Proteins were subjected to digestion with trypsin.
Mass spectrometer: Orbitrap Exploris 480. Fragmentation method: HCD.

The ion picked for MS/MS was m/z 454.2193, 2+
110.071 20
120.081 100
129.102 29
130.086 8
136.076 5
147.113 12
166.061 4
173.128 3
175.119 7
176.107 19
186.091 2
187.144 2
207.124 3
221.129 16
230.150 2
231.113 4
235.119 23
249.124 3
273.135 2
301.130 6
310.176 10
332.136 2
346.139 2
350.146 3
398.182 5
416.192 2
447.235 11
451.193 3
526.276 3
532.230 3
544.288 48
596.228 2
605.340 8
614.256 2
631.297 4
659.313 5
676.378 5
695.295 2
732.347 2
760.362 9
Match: FTDPHYK, probability 0.99
Modified residues: none | Elemental formula: C43H58N10O12 | Theoretical neutral mass: 906.4236 Da | Precursor error: +0.5 ppm | Backbone bonds with an ion: 6 of 6 | Neutral mass: 906.424 Da | Residues whose order the peaks leave open: none
Matched peaks: immonium F 120.081, y4 544.288, y1-H2O 129.102, int PH 235.119, immonium H 110.071, a2 221.129, y1 147.113, y3 447.235, y2 310.176, y6 760.362, y1-NH3 130.086, int HY 301.130, y5 659.313, immonium Y 136.076, int PHY 398.182, b2-H2O 231.113, int TDPH 451.193, b2 249.124, y4-H2O 526.276, int PH-CO 207.124, int DPH 350.146, int HY-CO 273.135, b3-H2O 346.139